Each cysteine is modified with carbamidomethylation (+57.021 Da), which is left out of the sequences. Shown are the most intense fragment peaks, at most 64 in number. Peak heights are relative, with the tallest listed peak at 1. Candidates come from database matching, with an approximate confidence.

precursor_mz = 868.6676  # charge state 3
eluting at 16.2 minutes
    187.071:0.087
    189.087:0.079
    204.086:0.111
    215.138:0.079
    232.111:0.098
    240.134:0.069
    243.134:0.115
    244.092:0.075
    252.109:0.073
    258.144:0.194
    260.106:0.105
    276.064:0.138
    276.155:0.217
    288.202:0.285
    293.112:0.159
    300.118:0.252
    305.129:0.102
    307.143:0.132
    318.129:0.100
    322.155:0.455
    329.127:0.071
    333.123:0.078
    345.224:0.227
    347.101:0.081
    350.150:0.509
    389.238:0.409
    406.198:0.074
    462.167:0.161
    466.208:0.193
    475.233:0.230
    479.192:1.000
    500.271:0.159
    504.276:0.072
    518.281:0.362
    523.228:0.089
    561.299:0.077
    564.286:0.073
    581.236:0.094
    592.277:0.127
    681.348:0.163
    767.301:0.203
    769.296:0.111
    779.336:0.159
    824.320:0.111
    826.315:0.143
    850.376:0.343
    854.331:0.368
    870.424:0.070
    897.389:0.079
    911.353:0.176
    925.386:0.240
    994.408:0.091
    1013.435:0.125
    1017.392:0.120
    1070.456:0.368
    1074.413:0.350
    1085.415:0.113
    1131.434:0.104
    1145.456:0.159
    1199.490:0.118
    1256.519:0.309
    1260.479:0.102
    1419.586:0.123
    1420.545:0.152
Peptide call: HGLCEDGVCVCDAGYSGEDCSTR, high, 90%
Mods: only the fixed ones | Elemental formula: C100H154N32O42S4 | Calculated monoisotopic mass: 2602.9781 Da | Cleavages seen: 7 of 22 | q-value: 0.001 | Source protein: Tenascin-X (TNXB, P22105) | Location: 535-557 | Measured neutral mass: 2602.981 Da | Order not fixed by the main ion series: H1-G7, V8-A13, E18-D19, C20-R23
Ion assignments:
y4	523.228
y6	767.301
b7	769.296
y7	824.320
y8	911.353
y9	1074.413
y10	1131.434

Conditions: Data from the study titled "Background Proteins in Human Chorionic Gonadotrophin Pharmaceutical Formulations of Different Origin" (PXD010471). The sample material stems from Homo sapiens. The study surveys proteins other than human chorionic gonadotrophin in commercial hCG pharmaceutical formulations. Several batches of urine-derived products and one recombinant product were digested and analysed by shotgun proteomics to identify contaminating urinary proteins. Protein cleavage by trypsin. Peptides were fragmented with HCD and the spectra were recorded on Q Exactive.